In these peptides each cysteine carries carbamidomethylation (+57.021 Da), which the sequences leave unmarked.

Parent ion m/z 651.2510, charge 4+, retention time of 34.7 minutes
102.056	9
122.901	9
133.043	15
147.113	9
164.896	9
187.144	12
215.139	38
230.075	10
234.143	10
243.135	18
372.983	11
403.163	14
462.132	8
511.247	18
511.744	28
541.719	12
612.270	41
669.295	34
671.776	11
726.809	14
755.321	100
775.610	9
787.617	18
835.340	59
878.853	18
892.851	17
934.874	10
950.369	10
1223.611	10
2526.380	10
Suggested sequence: LECNGEN[+0.9840]DCGDNSDERDCGRTK
Confidence in the match: medium, 65%
Also possible: LECN[+0.9840]GENDCGDNSDERDCGRTK, very low, 35%
From protein: Complement component C6 (C6, P13671)
Residues: 156-177
Organism: Homo sapiens
Assigned peaks (top candidate): immonium E at 102.056; immonium C(cam) at 133.043; y1 at 147.113; a2 at 215.139; int(DN) at 230.075; b2 at 243.135; b3 at 403.163; y8^2 at 511.247; y10^2 at 612.270; y11^2 at 669.295; y12^2 at 726.809; y13^2 at 755.321; y14^2 at 835.340; y15^2 at 892.851; y16^2 at 950.369

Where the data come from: Species: Homo sapiens. Sample conditions: material: colorectal tissue, microdissected cells (FFPE); clinical group: cancer. Proteolysis was carried out with trypsin. The experiment used HCD for fragmentation.